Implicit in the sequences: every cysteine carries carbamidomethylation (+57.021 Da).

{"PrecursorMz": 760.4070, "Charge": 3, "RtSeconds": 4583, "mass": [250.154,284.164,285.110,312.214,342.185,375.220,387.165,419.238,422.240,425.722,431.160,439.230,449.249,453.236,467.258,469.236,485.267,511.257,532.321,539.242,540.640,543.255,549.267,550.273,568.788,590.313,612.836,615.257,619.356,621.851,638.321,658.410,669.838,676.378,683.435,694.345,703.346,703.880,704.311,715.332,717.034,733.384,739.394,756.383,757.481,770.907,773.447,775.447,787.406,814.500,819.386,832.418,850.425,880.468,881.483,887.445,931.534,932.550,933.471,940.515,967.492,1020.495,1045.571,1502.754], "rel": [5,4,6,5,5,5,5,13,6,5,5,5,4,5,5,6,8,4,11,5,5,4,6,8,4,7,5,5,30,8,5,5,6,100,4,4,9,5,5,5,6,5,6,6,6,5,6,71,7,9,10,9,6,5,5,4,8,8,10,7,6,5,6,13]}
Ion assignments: y(3) 419.238, internal-PVNGV 467.258, y(4) 532.321, b(5) 549.267, y(12)-17^2+ 612.836, y(5) 619.356, y(6) 676.378, y(7) 775.447, b(8)-18 832.418, b(8) 850.425, y(9) 931.534, b(9)-18 933.471, y(19)-17^2+ 967.492, b(10)-18 1020.495, y(10) 1045.571
Best candidate: TNLGYTTVTSPVNGVVGSIPFR
Posterior probability: 0.90
Mods: none
Chemical formula: C102H163N27O32
Precursor mass error: +1.5 ppm
Cleavages seen: 9 of 21
Protein: Efflux transporter periplasmic adaptor subunit (BKM63_20020, A0A1J7BNH0)
Position in protein: 166-187
Precursor neutral mass: 2278.199 Da

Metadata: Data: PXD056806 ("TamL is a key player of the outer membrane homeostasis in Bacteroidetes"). The origin of the sample is Flavobacterium johnsoniae. Conditions of this sample: medium: CYE medium. Protease for the digest: trypsin. Acquisition was done on timsTOF Pro.